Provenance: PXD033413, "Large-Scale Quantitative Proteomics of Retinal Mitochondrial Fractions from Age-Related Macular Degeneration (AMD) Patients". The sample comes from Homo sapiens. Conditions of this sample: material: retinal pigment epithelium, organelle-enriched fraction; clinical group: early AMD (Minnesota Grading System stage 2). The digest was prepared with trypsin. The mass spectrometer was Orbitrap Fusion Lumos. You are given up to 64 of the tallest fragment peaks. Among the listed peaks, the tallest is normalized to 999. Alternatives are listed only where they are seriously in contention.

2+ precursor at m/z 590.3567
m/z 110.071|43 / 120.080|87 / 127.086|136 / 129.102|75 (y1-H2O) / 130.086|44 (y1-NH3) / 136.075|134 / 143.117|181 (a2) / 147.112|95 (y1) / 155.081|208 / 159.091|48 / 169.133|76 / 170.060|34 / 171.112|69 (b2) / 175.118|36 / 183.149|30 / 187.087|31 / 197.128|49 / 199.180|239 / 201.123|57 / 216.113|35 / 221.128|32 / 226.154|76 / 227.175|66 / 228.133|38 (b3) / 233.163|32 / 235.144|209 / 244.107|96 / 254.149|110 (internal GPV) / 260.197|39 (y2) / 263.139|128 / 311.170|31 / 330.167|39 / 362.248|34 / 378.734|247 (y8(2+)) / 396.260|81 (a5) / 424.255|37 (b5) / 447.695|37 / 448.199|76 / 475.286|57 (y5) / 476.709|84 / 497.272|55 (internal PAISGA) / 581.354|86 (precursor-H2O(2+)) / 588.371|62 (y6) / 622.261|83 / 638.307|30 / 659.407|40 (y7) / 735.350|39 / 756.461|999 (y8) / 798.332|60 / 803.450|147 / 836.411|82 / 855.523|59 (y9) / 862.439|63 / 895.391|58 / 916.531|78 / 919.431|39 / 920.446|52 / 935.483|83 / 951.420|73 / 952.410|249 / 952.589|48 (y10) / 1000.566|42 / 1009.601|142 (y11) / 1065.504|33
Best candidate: GIGPVPAISGALK, probability 99%
Error: -2.9 ppm; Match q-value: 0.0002; Source protein: 3-ketoacyl-CoA thiolase, mitochondrial (ACAA2, P42765); Protein positions: 293-305; Protein's organism: Homo sapiens; Stretches of unproven order: G1-I2, S9-A11